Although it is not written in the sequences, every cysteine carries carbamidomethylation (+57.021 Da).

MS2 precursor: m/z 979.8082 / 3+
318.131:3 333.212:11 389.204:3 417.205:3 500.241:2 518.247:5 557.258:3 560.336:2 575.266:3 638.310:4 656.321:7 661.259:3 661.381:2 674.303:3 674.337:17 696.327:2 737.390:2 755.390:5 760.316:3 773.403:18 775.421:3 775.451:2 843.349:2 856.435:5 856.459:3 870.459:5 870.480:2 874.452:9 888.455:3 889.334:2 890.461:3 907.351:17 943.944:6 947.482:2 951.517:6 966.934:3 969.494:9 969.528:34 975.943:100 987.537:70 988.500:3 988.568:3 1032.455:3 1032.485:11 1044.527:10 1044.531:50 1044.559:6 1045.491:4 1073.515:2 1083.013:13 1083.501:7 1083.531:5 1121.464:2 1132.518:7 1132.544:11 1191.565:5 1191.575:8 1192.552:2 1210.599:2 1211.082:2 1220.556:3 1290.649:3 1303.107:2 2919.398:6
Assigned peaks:
y18++	975.943
b10	987.537
y10	1044.531
b10-H2O	969.528
b8	773.403
b7	674.337
y20++	1083.013
y21++	1132.544
y3	333.212
y19++	1032.485
b9	874.452
b7-H2O	656.321
y18-CH4SO++	943.944
b8-H2O	755.390
b5	518.247
y11	1191.565
b9-H2O	856.435
b3	318.131
y8	890.461
y7	775.421
b6	575.266
b4	417.205
y18-H2O++	966.934
y12	1290.649
a4	389.204
b6-H2O	557.258
y9	947.482
y6	661.381
b5-H2O	500.241
y23++	1210.599
y5	560.336
Top candidate: TTDVTGVVTLPEGTEM[Oxidation]VM[Oxidation]PGDNTNISVK, very strong, 99%
PTMs: oxidation on M16 and oxidation on M18
Monoisotopic mass: 2936.3995 Da
Explained intensity: 74%
Observed mass: 2936.403 Da

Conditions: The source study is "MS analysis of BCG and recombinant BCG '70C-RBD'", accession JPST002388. Recorded for this sample: organism: Mycobacterium bovis BCG; medium: Sauton medium; extract: SDS-PAGE gel band, in-gel trypsin digest. Proteins were cut into peptides with trypsin. For these measurements the instrument was TripleTOF 5600.